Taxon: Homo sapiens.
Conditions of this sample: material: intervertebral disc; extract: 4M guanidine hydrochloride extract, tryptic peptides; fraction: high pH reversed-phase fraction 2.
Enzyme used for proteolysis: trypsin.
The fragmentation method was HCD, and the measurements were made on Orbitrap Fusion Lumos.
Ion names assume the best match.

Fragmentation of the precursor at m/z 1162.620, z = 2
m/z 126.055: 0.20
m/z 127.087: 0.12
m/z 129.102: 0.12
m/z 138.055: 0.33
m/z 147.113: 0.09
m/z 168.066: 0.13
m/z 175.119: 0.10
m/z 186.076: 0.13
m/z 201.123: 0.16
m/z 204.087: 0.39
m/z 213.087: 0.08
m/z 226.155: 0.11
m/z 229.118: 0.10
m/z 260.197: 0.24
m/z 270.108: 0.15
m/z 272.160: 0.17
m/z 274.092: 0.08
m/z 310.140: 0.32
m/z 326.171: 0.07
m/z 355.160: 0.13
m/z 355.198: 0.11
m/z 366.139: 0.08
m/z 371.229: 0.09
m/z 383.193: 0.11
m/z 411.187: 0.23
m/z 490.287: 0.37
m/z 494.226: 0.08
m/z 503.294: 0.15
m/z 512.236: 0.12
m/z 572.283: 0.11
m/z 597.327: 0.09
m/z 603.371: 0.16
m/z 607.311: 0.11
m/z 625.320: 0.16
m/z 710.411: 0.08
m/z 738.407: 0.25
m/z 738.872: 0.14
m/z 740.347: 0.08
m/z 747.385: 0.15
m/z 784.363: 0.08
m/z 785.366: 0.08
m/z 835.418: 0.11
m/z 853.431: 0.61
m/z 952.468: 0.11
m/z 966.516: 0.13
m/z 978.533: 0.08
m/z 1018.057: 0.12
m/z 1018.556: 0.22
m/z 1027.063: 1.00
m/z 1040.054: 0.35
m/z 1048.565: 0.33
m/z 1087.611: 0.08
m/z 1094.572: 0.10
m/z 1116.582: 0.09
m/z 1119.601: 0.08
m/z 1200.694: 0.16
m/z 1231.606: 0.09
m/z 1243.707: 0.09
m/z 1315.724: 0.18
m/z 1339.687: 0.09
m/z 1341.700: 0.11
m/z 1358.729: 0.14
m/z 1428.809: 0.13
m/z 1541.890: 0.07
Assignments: none
Suggested sequence: unknown